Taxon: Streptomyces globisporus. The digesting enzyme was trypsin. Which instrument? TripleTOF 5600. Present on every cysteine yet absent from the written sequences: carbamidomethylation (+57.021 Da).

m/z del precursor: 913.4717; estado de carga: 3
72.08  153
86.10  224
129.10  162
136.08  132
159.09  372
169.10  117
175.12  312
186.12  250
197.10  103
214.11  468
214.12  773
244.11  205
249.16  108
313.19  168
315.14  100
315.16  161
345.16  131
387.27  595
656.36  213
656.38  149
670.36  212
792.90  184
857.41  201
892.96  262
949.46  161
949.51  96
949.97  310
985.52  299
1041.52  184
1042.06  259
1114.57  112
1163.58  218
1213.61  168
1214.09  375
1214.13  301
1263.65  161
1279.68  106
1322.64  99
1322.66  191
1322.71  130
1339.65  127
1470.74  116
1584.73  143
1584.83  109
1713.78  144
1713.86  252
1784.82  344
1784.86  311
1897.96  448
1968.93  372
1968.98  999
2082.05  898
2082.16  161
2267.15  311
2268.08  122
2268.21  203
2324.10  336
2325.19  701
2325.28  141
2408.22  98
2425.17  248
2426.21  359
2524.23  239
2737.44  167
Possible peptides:
1. VNVTGWLALAENMPSGNATRPGDVLR, probability 99%
PTMs: none; Molecular formula: C118H192N36O37S; Theoretical neutral mass: 2737.3970 Da; Precursor mass error: -1.4 ppm; Intensity explained: 58%; Backbone bonds with an ion: 14 of 25; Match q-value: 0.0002; Organism: Streptomyces globisporus; Observed mass: 2737.393 Da
What each peak is:
72.08  153 imm V
86.10  224 imm L/I
129.10  162 ?
136.08  132 ?
159.09  372 imm W
169.10  117 ?
175.12  312 y1
186.12  250 a2
197.10  103 b2-NH3
214.11  468 ?
214.12  773 b2
244.11  205 int. GW
249.16  108 ?
313.19  168 b3
315.14  100 ?
315.16  161 ?
345.16  131 int. TGW
387.27  595 y3
656.36  213 y6
656.38  149 ?
670.36  212 y13 2+
792.90  184 y15 2+
857.41  201 y16 2+
892.96  262 y17 2+
949.46  161 y18 2+
949.51  96 ?
949.97  310 y18 2+ iso1
985.52  299 ?
1041.52  184 ?
1042.06  259 ?
1114.57  112 ?
1163.58  218 ?
1213.61  168 y23 2+
1214.09  375 ?
1214.13  301 ?
1263.65  161 ?
1279.68  106 ?
1322.64  99 ?
1322.66  191 y13-NH3
1322.71  130 ?
1339.65  127 ?
1470.74  116 y14
1584.73  143 ?
1584.83  109 ?
1713.78  144 ?
1713.86  252 y16
1784.82  344 ?
1784.86  311 y17
1897.96  448 y18
1968.93  372 ?
1968.98  999 y19
2082.05  898 y20
2082.16  161 ?
2267.15  311 ?
2268.08  122 ?
2268.21  203 ?
2324.10  336 ?
2325.19  701 y22
2325.28  141 ?
2408.22  98 y23-H2O
2425.17  248 ?
2426.21  359 y23
2524.23  239 ?
2737.44  167 ?